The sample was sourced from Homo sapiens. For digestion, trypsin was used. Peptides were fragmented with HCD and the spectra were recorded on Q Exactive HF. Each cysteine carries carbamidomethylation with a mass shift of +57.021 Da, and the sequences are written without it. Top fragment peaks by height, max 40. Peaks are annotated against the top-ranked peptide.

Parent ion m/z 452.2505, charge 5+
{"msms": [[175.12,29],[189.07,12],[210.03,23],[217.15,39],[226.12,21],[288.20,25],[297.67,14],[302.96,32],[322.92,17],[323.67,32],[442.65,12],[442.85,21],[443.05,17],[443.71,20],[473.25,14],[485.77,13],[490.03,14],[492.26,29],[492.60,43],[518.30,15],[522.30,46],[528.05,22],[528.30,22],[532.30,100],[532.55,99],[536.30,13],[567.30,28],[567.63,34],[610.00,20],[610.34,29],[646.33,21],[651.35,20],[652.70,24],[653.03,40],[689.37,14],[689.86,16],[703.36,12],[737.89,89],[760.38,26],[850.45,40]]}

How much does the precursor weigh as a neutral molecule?
By the relation M = (m/z − 1.00728) × 5, M is 2256.216 Da.

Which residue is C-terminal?
R = arginine.

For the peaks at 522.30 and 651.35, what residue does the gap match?
They sit 129.05 apart, and that matches glutamate (E) (residue mass 129.04).

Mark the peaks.
y1 +R at 175.12 | y2 +I at 288.20 | y4 +AY at 522.30 | y5 +E at 651.35 | y11²⁺ at 689.37 | y12²⁺ +P at 737.89 | y12³⁺ at 492.26 | y14²⁺ +PQ at 850.45 | y14³⁺ at 567.30 | y15³⁺ +K at 610.00 | y16³⁺ +K at 652.70 | b2 +MG at 189.07 | b14³⁺ at 536.30 | y12³⁺ isotope at 492.60 | y14³⁺ isotope at 567.63 | y15³⁺ isotope at 610.34 | y16³⁺ isotope at 653.03 | y11²⁺ isotope at 689.86

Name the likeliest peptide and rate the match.
MGIKKPQPGQRQEKEAYIR
Match confidence: confident
Alternatives: none in contention

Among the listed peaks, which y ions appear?
y1, y2, y4, y5, y11, y12, y14, y15 and y16.